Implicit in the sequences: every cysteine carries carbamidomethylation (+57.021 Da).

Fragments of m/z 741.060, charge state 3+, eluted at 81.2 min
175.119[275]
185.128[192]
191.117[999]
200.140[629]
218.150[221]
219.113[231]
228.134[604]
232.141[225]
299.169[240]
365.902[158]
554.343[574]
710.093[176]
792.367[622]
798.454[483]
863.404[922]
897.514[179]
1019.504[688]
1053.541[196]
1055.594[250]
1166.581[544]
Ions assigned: 175.119: y(1), 232.141: y(2), 792.367: y(7), 863.404: y(8), 1019.504: y(10), 1166.581: y(11), 554.343: b(6), 798.454: b(8), 897.514: b(9), 1055.594: b(11), 185.128: int. IA, 191.117: int. AF-28, 219.113: int. AF, 228.134: int. GVA
Putative peptide: RIAAAAPFVSAFGVATECGIGR 0.90
Modified residues: only the fixed ones
Calculated mass: 2220.1474 Da
Share of listed intensity explained: 81%
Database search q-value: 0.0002
Precursor neutral mass: 2220.158 Da
Order not fixed by the main ion series: R1-A6, P7-F8, S10-A11, G13-V14, T16-I20

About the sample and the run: Biological source: Microbacterium sp. Experimental condition: strain: HG3. Digestion of the proteins employed trypsin. Spectrometer: Q Exactive HF.